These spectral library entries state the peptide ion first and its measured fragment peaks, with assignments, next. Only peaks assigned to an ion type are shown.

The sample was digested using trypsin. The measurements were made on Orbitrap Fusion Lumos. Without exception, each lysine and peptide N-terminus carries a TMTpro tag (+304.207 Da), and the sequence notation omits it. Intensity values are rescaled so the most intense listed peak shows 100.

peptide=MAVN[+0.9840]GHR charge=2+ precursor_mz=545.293
m/z: 295.150 | ab: 2 | assignment: y2-NH3
m/z: 305.214 | ab: 7 | assignment: cleaved tag
m/z: 312.176 | ab: 3 | assignment: y2
m/z: 352.172 | ab: 5 | assignment: y3-NH3
m/z: 369.199 | ab: 100 | assignment: y3
m/z: 408.260 | ab: 4 | assignment: a1
m/z: 436.255 | ab: 10 | assignment: b1
m/z: 466.217 | ab: 4 | assignment: y4-H2O
m/z: 467.199 | ab: 6 | assignment: y4-NH3
m/z: 484.225 | ab: 21 | assignment: y4
m/z: 507.294 | ab: 11 | assignment: b2
m/z: 536.288 | ab: 4 | assignment: parent-H2O(2+)
m/z: 536.781 | ab: 5 | assignment: parent-NH3(2+)
m/z: 606.354 | ab: 5 | assignment: b3
m/z: 654.335 | ab: 2 | assignment: y6
m/z: 721.385 | ab: 21 | assignment: b4
m/z: 778.408 | ab: 7 | assignment: b5
ID confidence: almost certain, 98%

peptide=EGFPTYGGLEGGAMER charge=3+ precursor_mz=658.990
m/z: 136.075 | ab: 92 | assignment: Y immonium
m/z: 278.113 | ab: 8 | assignment: int. YGG
m/z: 305.214 | ab: 27 | assignment: cleaved tag
m/z: 434.256 | ab: 11 | assignment: b1
m/z: 491.278 | ab: 32 | assignment: b2
m/z: 563.260 | ab: 11 | assignment: y5
m/z: 610.351 | ab: 35 | assignment: a3
m/z: 620.281 | ab: 54 | assignment: y6
m/z: 638.346 | ab: 100 | assignment: b3
m/z: 749.321 | ab: 41 | assignment: y7
m/z: 818.433 | ab: 24 | assignment: b5-H2O
m/z: 836.446 | ab: 25 | assignment: b5
m/z: 919.428 | ab: 14 | assignment: y9
m/z: 976.450 | ab: 46 | assignment: y10
m/z: 1113.548 | ab: 10 | assignment: b8
m/z: 1139.510 | ab: 11 | assignment: y11
m/z: 1140.518 | ab: 12 | assignment: y11 isotope
m/z: 1240.562 | ab: 6 | assignment: y12
ID confidence: almost certain, 99%

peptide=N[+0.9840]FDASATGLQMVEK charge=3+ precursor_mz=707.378
m/z: 305.214 | ab: 24 | assignment: cleaved tag
m/z: 420.241 | ab: 30 | assignment: b1
m/z: 451.319 | ab: 66 | assignment: y1
m/z: 580.361 | ab: 100 | assignment: y2
m/z: 679.429 | ab: 45 | assignment: y3
m/z: 682.336 | ab: 31 | assignment: b3
m/z: 753.373 | ab: 36 | assignment: b4
m/z: 810.471 | ab: 31 | assignment: y4
m/z: 822.395 | ab: 26 | assignment: b5-H2O
m/z: 840.405 | ab: 45 | assignment: b5
m/z: 911.438 | ab: 27 | assignment: b6
m/z: 938.523 | ab: 22 | assignment: y5
m/z: 1069.510 | ab: 63 | assignment: b8
ID confidence: almost certain, 99%